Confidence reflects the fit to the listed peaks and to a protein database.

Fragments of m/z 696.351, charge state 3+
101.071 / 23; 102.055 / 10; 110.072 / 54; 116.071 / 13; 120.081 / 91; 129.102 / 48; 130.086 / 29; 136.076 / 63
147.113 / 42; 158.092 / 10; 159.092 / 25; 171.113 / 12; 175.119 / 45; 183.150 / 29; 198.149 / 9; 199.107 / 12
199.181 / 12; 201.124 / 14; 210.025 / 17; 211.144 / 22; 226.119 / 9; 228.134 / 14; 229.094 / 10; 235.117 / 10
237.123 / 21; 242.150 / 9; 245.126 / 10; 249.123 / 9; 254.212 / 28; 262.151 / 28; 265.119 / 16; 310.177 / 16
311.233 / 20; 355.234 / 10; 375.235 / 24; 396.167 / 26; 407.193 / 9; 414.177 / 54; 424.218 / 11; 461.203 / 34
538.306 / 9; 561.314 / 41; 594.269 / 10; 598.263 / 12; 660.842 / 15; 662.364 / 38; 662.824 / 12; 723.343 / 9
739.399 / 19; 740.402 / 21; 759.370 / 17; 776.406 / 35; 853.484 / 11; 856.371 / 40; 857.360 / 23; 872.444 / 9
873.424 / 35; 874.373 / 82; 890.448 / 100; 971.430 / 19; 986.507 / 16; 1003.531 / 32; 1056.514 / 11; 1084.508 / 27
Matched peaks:
  175.119 y1 +R
  262.151 y2 +S
  375.235 y3 +L
  561.314 y4 +W
  662.364 y5 +T
  776.406 y6 +N
  890.448 y7 +N
  1003.531 y8 +I
  414.177 b3 +EFH
  874.373 b7
  971.430 b8 +P
  1084.508 b9 +L
  158.092 y1-NH3
  245.126 y2-NH3
  872.444 y7-H2O
  873.424 y7-NH3
  986.507 y8-NH3
  396.167 b3-H2O
  594.269 b5-H2O
  856.371 b7-H2O
  102.055 a1
  249.123 a2
  1056.514 a9
  171.113 int. PT-CO
  183.150 int. PL-CO
  199.107 int. PT
  201.124 int. LS
  211.144 int. PL
  228.134 int. IN
  229.094 int. NN
  235.117 int. HP
  461.203 int. PTFD
  110.072 Imm-H
  120.081 Imm-F
  159.092 Imm-W
Match: EFHPTFDPLINNTWLSR (very strong)
Formula: C97H139N25O27 | Calculated monoisotopic mass: 2086.0272 Da | Intensity explained: 65% | Cleavages seen: 11 of 16 | Protein: Cilia- and flagella-associated protein 221 (CFAP221, Q4G0U5) | Taxon: Homo sapiens | Measured neutral mass: 2086.031 Da | Residues whose order the peaks leave open: E1-H3, P4-D7

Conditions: The sample was prepared from Homo sapiens. Recorded for this sample: material: ejaculated spermatozoa. The proteins were cleaved with trypsin. The method of fragmentation was HCD.